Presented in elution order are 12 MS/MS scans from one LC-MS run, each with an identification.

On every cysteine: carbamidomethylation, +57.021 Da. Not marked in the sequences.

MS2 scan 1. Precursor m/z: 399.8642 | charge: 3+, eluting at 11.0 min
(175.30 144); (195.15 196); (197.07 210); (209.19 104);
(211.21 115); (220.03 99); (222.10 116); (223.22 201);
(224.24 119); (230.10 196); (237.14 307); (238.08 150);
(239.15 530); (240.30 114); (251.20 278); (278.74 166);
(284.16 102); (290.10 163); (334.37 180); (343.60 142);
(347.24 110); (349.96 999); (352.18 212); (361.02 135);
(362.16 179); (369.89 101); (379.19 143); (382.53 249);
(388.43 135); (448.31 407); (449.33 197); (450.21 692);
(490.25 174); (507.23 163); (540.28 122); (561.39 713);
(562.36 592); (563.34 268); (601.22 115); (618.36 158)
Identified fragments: y1 = 175.30; y2 = 290.10; y3 = 450.21; b3 = 379.19; b4 = 507.23
Ranked matches: {"QIHQQLCDR": "very high, 99%"}
Modified residues: only the fixed ones
Matched intensity: 14%
Bond coverage: 5 of 8
Species: Mus musculus
Measured neutral mass: 1196.571 Da
Order not shown by the fragments: Q1-H3, Q5-L6

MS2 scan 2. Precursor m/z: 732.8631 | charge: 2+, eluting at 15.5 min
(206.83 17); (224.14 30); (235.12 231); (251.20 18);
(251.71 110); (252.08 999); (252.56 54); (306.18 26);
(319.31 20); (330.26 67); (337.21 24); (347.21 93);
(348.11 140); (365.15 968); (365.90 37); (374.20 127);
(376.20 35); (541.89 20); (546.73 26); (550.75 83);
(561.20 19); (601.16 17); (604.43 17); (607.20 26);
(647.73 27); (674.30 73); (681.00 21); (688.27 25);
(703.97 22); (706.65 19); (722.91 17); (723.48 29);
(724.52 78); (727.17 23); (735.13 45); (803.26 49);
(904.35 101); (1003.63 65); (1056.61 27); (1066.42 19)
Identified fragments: y3 = 374.20; y6 = 674.30; y7 = 803.26; y8 = 904.35; y9 = 1003.63; y10++ = 550.75; y11++ = 607.20; b2 = 252.08; b3 = 365.15; b5 = 561.20; b2-NH3 = 235.12; b3-H2O = 347.21; b3-NH3 = 348.11; a2 = 224.14; a3 = 337.21
Ranked matches: {"NHIPVTEQGDAQR": "very high, 99%"}
Modified residues: none
Matched intensity: 79%
Bond coverage: 7 of 12
Species: Mus musculus
Measured neutral mass: 1463.712 Da
Order not shown by the fragments: N1-H2, Q8-D10, A11-R13

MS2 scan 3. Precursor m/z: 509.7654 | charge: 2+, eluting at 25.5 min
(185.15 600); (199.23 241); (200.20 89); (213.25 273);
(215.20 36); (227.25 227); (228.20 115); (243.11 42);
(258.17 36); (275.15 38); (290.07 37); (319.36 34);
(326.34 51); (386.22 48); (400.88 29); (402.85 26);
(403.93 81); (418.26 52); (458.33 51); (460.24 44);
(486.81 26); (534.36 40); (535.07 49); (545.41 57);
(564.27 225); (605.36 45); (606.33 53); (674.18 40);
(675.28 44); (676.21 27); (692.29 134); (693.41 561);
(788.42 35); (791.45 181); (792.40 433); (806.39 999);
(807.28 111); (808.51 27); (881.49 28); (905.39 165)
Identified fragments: y2 = 275.15; y4 = 564.27; y5 = 693.41; y6 = 806.39; y6++ = 403.93; y7 = 905.39; b2 = 213.25; b3 = 326.34; y2-NH3 = 258.17; y3-H2O = 386.22; y5-H2O = 675.28; y6-H2O = 788.42; a2 = 185.15; y6 M+1 = 807.28
Ranked matches: {"LVIECEQK": "very high, 99%"}
Modified residues: only the fixed ones
Matched intensity: 60%
Bond coverage: 5 of 7
Species: Mus musculus
Measured neutral mass: 1017.516 Da
Order not shown by the fragments: C5-E6, Q7-K8

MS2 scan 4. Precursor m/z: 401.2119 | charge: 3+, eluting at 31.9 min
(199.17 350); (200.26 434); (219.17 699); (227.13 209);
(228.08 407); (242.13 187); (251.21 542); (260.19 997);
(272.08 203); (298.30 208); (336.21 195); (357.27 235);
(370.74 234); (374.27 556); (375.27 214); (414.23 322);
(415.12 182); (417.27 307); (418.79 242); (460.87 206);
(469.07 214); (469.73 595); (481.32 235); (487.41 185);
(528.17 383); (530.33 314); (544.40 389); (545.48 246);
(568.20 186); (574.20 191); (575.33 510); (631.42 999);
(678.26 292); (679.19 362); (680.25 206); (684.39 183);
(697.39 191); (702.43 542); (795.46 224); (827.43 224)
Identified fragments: y2 = 260.19; y6++ = 370.74; a2 = 219.17; y7++ or b7++ = 414.23; b9++ or y9++ = 528.17; y7 or b7 = 827.43
Ranked matches: {"FVQSHLDDLK": "very high, 99%"}
Modified residues: none
Matched intensity: 21%
Bond coverage: 2 of 9
Species: Mus musculus
Measured neutral mass: 1200.614 Da
Order not shown by the fragments: F1-S4, H5-D8, L9-K10

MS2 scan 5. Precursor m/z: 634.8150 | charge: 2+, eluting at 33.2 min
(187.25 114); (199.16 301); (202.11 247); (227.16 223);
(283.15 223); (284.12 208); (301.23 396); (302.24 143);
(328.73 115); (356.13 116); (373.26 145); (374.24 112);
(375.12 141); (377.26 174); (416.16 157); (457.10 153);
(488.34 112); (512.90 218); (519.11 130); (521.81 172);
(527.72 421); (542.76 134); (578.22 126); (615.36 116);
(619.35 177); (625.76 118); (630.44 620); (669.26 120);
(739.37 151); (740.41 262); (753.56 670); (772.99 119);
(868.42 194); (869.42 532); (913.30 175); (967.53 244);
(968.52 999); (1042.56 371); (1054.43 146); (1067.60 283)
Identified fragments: y4 = 519.11; y5++ = 328.73; y6 = 753.56; y6++ = 377.26; y7 = 913.30; y8 = 1042.56; y8++ = 521.81; y9++ = 578.22; b2 = 227.16; b3 = 356.13; a2 = 199.16; a4 = 488.34; a8 = 967.53; precursor-H2O++ = 625.76
Ranked matches: {"LLECPHMNVR": "very high, 99%"}
Modified residues: only the fixed ones
Matched intensity: 32%
Bond coverage: 6 of 9
Species: Mus musculus
Measured neutral mass: 1267.615 Da
Order not shown by the fragments: M7-R10

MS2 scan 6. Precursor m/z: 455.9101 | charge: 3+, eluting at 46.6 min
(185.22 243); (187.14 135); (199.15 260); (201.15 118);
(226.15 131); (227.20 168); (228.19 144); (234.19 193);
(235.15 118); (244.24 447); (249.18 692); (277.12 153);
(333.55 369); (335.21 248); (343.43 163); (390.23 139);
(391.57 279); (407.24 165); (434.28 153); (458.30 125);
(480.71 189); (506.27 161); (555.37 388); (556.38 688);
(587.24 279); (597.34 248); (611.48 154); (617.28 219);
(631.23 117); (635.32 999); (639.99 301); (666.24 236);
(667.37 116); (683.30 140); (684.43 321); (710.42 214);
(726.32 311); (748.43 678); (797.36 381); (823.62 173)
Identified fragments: y2 = 234.19; y3 = 335.21; y4 = 434.28; y5 = 597.34; y6 = 710.42; y7 = 823.62; y8++ = 480.71; y10++ = 611.48; y11++ = 639.99
Ranked matches: {"SGNFHLIYVTSK": "high, 90%"}
Modified residues: none
Matched intensity: 17%
Bond coverage: 9 of 11
Species: Mus musculus
Measured neutral mass: 1364.708 Da
Order not shown by the fragments: N3-F4, S11-K12

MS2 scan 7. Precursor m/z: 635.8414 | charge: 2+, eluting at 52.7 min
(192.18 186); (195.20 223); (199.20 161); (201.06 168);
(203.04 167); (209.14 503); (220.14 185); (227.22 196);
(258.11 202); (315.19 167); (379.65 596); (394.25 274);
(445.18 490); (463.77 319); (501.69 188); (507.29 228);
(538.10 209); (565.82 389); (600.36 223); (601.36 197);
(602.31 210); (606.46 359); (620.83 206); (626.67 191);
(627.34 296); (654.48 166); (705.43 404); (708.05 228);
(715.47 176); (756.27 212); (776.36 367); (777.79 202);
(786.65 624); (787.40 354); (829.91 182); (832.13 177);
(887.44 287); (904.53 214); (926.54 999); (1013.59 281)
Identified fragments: y5 = 602.31; y6 = 715.47; y8 = 926.54; y8++ = 463.77; y9 = 1013.59; y9++ = 507.29; b3 = 258.11; precursor-H2O++ = 626.67
Ranked matches: {"SGLSPNLNVVDR": "high, 90%"}
Modified residues: none
Matched intensity: 23%
Bond coverage: 4 of 11
Species: Mus musculus
Measured neutral mass: 1269.668 Da
Order not shown by the fragments: S1-L3, P5-N6, N8-R12

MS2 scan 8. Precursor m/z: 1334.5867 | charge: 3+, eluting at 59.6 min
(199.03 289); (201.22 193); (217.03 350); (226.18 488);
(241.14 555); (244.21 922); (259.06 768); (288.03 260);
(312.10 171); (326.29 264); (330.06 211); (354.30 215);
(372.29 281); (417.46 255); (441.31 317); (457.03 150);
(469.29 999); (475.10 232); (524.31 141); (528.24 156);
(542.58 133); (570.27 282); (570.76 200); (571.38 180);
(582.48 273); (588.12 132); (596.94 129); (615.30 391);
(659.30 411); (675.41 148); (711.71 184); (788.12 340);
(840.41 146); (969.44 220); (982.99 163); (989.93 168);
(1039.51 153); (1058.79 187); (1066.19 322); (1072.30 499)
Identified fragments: y2 = 244.21; y3 = 372.29; y4 = 469.29; y5 = 582.48; y7 = 840.41; y8 = 969.44; y26+++ = 982.99; y30+++ = 1072.30; b2 = 259.06; b5 = 588.12; b6 = 659.30; y2-H2O = 226.18; y3-H2O = 354.30; b2-H2O = 241.14; b5-H2O = 570.27
Ranked matches: {"EEISEAEPGGGSSGDGRPPEESTQEMMEEEEEIPKPK": "high, 90%"}
Modified residues: none
Matched intensity: 53%
Bond coverage: 11 of 36
Species: Mus musculus
Measured neutral mass: 4000.738 Da
Order not shown by the fragments: I3-E5, P8-G11, S12-E29, P36-K37

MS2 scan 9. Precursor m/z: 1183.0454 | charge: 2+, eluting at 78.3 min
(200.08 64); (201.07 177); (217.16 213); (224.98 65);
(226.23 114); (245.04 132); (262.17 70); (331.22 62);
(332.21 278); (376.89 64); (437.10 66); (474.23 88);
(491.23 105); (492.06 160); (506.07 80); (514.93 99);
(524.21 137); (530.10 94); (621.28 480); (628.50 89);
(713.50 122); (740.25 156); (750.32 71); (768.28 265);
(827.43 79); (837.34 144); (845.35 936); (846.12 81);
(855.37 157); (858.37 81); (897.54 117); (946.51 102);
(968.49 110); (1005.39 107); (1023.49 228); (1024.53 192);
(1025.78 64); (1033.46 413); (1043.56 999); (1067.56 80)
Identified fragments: y3 = 331.22; y4 = 491.23; y7 = 845.35; y8 = 946.51; y9 = 1043.56; y18++ = 1033.46; b2 = 201.07; b9 = 1067.56; y2-H2O = 200.08; y4-NH3 = 474.23; y7-H2O = 827.43
Ranked matches: {"EAVPFSCEFSPAPTPQECLAK": "high, 90%"}
Modified residues: only the fixed ones
Matched intensity: 44%
Bond coverage: 8 of 20
Species: Mus musculus
Measured neutral mass: 2364.076 Da
Order not shown by the fragments: E1-A2, P4-F9, S10-A12, P15-E17, L19-K21

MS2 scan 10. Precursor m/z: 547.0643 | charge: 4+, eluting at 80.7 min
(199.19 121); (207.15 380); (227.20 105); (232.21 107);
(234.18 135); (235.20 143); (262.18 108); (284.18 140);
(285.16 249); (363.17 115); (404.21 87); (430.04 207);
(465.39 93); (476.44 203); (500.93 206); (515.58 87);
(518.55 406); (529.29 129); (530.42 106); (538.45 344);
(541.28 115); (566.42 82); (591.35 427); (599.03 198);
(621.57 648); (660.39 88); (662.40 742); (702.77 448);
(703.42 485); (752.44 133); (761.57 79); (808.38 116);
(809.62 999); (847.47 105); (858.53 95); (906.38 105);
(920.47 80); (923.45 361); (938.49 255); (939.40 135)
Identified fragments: y6 = 660.39; y7 = 761.57; y8 = 858.53; b2 = 227.20; b8++ = 465.39; b9++ = 500.93; b17++ = 906.38; b11-H2O++ = 599.03; b16-H2O++ = 847.47; a2 = 199.19
Ranked matches: {"LLHHLSDLALTLPTDAVSIR": "high, 90%"}
Modified residues: none
Matched intensity: 13%
Bond coverage: 7 of 19
Species: Mus musculus
Measured neutral mass: 2184.228 Da
Order not shown by the fragments: H3-L8, L10-L12, D15-V17, S18-R20

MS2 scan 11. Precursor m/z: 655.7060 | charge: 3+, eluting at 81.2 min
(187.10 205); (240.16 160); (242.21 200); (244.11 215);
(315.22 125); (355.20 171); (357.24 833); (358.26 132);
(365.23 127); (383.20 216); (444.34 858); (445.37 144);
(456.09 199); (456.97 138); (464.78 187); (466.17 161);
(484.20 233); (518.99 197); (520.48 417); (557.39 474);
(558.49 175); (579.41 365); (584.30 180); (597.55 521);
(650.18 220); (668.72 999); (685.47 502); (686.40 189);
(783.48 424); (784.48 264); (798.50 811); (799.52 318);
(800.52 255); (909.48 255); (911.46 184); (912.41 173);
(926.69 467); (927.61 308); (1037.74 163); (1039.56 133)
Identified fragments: y3 = 357.24; y4 = 444.34; y5 = 557.39; y6 = 685.47; y7 = 798.50; y8 = 926.69; b4 = 383.20; b5 = 484.20; b6 = 597.55; b8 = 783.48; b9 = 911.46; b10 = 1039.56; b10++ = 520.48; b11++ = 584.30; y2-H2O = 242.21; y9-H2O++ = 518.99; b4-H2O = 365.23; b5-H2O = 466.17; b6-H2O = 579.41; a4 = 355.20; y3 M+1 = 358.26; y4 M+1 = 445.37; y5 M+1 = 558.49; y6 M+1 = 686.40; b8 M+1 = 784.48; y7 M+1 = 799.52; y8 M+1 = 927.61
Ranked matches: {"TPLATIADQQQLQLSPLK": "very high, 99%"}
Modified residues: none
Matched intensity: 73%
Bond coverage: 11 of 17
Species: Mus musculus
Measured neutral mass: 1964.096 Da
Order not shown by the fragments: T1-A4, A7-D8, P16-K18

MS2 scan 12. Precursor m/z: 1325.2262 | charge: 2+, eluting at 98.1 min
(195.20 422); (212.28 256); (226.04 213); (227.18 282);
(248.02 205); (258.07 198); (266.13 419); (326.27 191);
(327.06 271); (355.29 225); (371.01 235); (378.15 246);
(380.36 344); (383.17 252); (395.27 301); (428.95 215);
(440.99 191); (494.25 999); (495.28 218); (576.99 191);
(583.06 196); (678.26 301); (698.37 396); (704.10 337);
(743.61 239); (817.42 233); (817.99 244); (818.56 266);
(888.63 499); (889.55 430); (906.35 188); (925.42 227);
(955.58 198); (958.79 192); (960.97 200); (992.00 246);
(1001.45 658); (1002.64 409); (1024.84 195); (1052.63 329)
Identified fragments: b2 = 195.20; b3 = 266.13; b5 = 494.25; b7 = 704.10; b8 = 817.42; b9 = 888.63; b10 = 1001.45; b3-H2O = 248.02; b5 M+1 = 495.28; b10 M+1 = 1002.64
Ranked matches: {"HGAIDPLLALLAVPDLSTLACGYLR": "high, 90%"}
Modified residues: only the fixed ones
Matched intensity: 37%
Bond coverage: 7 of 24
Species: Mus musculus
Measured neutral mass: 2648.438 Da
Order not shown by the fragments: H1-G2, I4-D5, P6-L7, L11-R25

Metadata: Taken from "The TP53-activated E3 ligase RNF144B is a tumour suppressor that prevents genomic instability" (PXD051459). Source species: Mus musculus. Recorded for this sample: material: oncogene-expressing (E1A, HRas G12V) mouse embryonic fibroblasts; genotype: Rnf144b knockdown (shRNA); medium: DMEM with 10% FBS. Peptides were generated by digestion with trypsin. Instrument used: Orbitrap Eclipse. Fragmentation used: HCD. Expect fragment mass errors of up to 0.5 m/z.